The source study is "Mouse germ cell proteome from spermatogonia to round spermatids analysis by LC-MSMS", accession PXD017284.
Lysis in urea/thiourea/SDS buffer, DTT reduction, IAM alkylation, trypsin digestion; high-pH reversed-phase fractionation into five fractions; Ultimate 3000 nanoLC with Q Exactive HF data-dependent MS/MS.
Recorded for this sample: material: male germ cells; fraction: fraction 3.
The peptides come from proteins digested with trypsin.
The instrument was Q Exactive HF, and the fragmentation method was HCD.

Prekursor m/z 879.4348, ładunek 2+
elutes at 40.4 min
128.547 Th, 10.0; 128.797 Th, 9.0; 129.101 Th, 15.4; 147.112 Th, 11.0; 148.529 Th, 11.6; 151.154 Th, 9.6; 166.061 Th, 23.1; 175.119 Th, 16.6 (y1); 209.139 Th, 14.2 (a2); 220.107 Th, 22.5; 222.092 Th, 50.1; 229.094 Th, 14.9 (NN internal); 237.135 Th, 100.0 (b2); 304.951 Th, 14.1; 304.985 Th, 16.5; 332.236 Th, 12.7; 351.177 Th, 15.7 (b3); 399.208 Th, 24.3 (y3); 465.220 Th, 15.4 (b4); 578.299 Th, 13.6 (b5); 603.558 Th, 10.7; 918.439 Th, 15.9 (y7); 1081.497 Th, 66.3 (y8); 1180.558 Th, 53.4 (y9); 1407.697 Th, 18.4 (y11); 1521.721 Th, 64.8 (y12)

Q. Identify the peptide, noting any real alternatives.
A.
1. VHNNIVYNEYISHR | 99%

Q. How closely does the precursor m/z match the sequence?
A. With a calculated m/z of 879.4395, the error comes to -5.4 ppm.

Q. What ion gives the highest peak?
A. The ion observed at m/z 237.135 is b2. It represents the first 2 residues (VH), charge 1+.

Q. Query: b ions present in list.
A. b2, b3, b4 and b5.